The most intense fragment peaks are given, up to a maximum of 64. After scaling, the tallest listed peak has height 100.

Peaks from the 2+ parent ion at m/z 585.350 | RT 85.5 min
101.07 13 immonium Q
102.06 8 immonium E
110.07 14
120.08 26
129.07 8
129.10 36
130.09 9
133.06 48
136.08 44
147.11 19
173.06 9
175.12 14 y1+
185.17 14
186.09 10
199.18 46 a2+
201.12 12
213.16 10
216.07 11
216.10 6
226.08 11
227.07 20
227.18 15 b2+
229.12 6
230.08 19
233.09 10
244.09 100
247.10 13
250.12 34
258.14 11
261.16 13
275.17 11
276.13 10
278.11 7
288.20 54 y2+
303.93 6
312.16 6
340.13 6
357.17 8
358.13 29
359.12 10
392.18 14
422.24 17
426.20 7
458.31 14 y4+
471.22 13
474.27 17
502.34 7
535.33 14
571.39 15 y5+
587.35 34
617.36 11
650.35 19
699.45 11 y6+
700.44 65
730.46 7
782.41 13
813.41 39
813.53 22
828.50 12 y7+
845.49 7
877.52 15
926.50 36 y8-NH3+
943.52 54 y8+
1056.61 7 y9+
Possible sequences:
#1 LLDEQLAVLR, firm, 99%
Molecular formula: C52H92N14O16 | Share of listed intensity explained: 24% | Bonds covered: 8 of 9 | Source protein: Huntingtin-interacting protein 1-related protein (Hip1r, Q9JKY5) | Location: 616-625 | Organism: Mus musculus | Order not fixed by the main ion series: A7-V8

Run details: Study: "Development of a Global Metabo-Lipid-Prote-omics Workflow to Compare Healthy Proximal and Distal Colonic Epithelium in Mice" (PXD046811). This one is from Mus musculus. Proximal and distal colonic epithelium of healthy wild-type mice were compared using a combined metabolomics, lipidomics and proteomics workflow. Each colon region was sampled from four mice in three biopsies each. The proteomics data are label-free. Recorded for this sample: genotype: wild type; health: healthy. The sample was digested using trypsin. The spectra come from Q Exactive HF-X, and fragmentation was by HCD.